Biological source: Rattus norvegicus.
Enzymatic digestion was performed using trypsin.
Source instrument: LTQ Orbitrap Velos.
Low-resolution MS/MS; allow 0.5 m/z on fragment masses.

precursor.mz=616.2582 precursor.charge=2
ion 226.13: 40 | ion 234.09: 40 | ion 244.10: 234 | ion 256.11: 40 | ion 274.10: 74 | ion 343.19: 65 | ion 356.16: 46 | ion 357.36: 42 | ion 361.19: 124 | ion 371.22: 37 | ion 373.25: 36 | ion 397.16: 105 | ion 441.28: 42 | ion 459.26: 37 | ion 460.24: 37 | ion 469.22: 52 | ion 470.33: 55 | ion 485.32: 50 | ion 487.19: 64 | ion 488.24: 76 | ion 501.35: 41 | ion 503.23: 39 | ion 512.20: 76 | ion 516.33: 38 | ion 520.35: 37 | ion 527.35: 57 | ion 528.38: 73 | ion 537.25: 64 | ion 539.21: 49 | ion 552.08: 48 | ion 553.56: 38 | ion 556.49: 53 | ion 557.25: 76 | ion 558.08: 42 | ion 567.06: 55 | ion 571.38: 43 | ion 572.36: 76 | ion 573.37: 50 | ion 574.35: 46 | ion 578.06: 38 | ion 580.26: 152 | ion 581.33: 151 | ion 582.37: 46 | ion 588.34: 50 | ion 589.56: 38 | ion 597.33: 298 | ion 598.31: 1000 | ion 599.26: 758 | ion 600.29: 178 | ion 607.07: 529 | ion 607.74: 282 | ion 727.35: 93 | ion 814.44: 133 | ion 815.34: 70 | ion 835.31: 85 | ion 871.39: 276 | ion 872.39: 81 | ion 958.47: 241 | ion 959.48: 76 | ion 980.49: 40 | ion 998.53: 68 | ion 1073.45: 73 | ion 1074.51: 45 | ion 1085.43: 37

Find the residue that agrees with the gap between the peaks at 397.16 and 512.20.
Gap: 115.04 | Match: aspartate (D) | Residue mass: 115.03

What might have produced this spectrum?
TGDSGSQSDYSK, 99%

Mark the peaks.
607.07 = parent-H2O^2, 871.39 = y8, 958.47 = y9, 814.44 = y7, 361.19 = b4, 397.16 = y3, 727.35 = y6, 835.31 = b9, 872.39 = y8 isotope, 512.20 = y4, 959.48 = y9 isotope, 274.10 = b3, 1073.45 = y10, 815.34 = y7 isotope, 343.19 = b4-H2O, 487.19 = b6-H2O, 537.25 = y10^2, 1074.51 = y10 isotope, 256.11 = b3-H2O, 234.09 = y2, 1085.43 = b11

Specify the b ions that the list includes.
b3, b4, b9 and b11.

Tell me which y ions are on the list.
y2, y3, y4, y6, y7, y8, y9 and y10.

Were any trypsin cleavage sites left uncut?
No missed cleavages.